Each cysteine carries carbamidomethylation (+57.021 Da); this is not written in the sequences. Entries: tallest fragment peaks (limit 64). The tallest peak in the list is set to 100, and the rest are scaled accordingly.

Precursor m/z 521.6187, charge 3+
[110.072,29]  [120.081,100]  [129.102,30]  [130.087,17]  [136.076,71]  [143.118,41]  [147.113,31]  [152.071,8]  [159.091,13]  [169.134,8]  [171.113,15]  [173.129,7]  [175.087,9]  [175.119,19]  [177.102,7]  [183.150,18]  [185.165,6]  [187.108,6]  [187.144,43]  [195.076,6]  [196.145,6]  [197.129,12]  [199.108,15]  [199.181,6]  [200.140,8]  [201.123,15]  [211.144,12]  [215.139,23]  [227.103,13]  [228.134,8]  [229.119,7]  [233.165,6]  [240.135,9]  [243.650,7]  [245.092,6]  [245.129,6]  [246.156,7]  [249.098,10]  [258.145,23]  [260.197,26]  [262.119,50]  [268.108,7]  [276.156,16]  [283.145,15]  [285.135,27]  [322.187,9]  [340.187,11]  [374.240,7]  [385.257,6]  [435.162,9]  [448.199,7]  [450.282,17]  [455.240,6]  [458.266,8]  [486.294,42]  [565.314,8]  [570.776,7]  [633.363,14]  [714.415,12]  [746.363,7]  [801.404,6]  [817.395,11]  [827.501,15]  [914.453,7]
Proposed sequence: AVFHYQALFPIEK (firm, 99%)
Modifications: none; Precursor mass error: +3.2 ppm; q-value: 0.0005; From protein: AIP/AIPL N-terminal FKBP-type PPIase domain-containing protein (aipr-1, Q18888); Protein's organism: Caenorhabditis elegans; Precursor neutral mass: 1561.834 Da; Order not fixed by the main ion series: A1-V2, F3-H4, Y5-Q6, P10-I11
What each peak is:
m/z 110.072: imm(H)
m/z 120.081: imm(F)
m/z 129.102: y1-H2O
m/z 130.087: y1-NH3
m/z 136.076: imm(Y)
m/z 143.118: a2
m/z 147.113: y1
m/z 171.113: b2
m/z 183.150: internal PI-CO
m/z 211.144: internal PI
m/z 243.650: y4^2+
m/z 245.129: internal FP
m/z 258.145: y2-H2O
m/z 276.156: y2
m/z 285.135: internal FH
m/z 340.187: internal PIE
m/z 448.199: internal FHY
m/z 455.240: b4
m/z 486.294: y4
m/z 633.363: y5
m/z 746.363: b6
m/z 817.395: b7

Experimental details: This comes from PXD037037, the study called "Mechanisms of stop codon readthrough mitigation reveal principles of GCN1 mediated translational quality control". Species in the dataset: Caenorhabditis elegans and Homo sapiens. The protease here was trypsin. Fragmentation by HCD; spectra measured on Q Exactive HF.